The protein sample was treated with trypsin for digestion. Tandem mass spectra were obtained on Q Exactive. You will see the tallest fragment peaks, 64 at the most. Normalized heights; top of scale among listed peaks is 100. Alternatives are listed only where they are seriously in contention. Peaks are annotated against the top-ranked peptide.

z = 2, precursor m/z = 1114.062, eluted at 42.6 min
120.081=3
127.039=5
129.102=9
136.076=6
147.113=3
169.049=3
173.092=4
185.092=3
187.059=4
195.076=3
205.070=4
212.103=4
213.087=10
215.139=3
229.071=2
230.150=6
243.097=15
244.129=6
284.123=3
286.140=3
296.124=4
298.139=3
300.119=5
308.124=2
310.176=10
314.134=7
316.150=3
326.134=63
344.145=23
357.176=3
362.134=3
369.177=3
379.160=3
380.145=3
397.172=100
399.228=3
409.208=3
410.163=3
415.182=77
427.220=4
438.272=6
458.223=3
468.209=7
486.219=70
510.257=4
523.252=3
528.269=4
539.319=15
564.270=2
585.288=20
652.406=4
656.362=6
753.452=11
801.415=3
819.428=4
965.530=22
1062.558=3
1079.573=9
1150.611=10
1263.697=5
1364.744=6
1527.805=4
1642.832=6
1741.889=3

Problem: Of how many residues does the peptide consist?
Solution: Number of residues: 20.

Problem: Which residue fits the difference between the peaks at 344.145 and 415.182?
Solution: With a residue mass of 71.037, alanine (A) matches the gap of 71.037.

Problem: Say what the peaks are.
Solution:
129.10: y1-H2O
136.08: imm. Y
147.11: y1
173.09: internal TA
185.09: internal PD-CO
212.10: internal NP
213.09: internal PD
215.14: internal TL
230.15: internal TK
243.10: b2
244.13: internal TAA
286.14: internal AVD
296.12: internal PDT-H2O
310.18: y2
314.13: internal PDT
316.15: a3
326.13: b3-H2O
344.15: b3
357.18: internal AAVD
362.13: internal DYT-H2O
380.15: internal DYT
397.17: b4-H2O
415.18: b4
427.22: internal PDTI
438.27: y3
458.22: a5
468.21: b5-H2O
486.22: b5
528.27: internal PDTIT
539.32: y4
585.29: b6
652.41: y5
656.36: internal PDTITK
753.45: y6
965.53: y8
1079.57: y9
1150.61: y10
1263.70: y11
1364.74: y12
1527.81: y13
1642.83: y14
1741.89: y15

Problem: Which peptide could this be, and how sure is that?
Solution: (+42.01)-AETAAVDYTLANPDTITKYK
Confidence in the match: 0.99

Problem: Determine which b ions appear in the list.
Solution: b2, b3, b4, b5 and b6.

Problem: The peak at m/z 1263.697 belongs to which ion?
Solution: m/z 1263.697 is due to y11, that is, the last 11 residues (LANPDTITKYK), charge 1+.

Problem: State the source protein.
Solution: Peptidase M24 domain-containing protein (AA0117_g8361, A0A4Q4NA87, Alternaria alternata), residues 2 to 21.

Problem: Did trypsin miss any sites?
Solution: 1: after K18.